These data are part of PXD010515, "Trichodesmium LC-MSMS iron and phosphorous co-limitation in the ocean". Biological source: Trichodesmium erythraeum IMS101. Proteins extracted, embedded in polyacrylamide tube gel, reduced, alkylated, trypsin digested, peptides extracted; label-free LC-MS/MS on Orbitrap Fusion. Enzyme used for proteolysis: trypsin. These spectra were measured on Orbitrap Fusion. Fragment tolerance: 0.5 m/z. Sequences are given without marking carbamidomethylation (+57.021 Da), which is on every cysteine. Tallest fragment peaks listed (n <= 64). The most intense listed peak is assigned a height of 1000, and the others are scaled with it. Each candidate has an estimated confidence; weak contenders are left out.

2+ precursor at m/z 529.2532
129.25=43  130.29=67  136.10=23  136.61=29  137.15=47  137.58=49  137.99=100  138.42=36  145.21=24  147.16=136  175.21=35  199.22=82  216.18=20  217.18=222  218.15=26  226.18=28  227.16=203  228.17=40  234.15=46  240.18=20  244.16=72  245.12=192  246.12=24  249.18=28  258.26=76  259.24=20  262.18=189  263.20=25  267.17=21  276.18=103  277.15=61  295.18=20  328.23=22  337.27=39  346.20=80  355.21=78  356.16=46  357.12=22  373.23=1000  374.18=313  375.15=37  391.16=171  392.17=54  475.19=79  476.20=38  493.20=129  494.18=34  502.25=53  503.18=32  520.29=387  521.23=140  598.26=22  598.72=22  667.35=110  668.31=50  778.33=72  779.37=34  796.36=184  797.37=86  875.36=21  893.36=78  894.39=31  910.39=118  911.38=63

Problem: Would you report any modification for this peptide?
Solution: No modification to report.

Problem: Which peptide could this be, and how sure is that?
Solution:
  FNEFFPEK 0.99

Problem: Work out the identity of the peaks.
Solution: 147.16 y1; 234.15 a2; 244.16 b2-18; 245.12 b2-17; 258.26 y2-18; 262.18 b2; 276.18 y2; 355.21 y3-18; 373.23 y3; 374.18 y3 isotope; 391.16 b3; 392.17 b3 isotope; 502.25 y4-18; 667.35 y5; 778.33 y6-18; 796.36 y6; 797.37 y6 isotope; 910.39 y7

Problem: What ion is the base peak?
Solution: The annotation at m/z 373.23 is y3, which stands for the last 3 residues (PEK), charge 1+.

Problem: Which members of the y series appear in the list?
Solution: y1, y2, y3, y5, y6 and y7.

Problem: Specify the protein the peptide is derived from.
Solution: ThiJ/PfpI (Tery_5019, Q10UZ3), residues 25 to 32.

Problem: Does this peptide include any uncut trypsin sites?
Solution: The peptide contains none.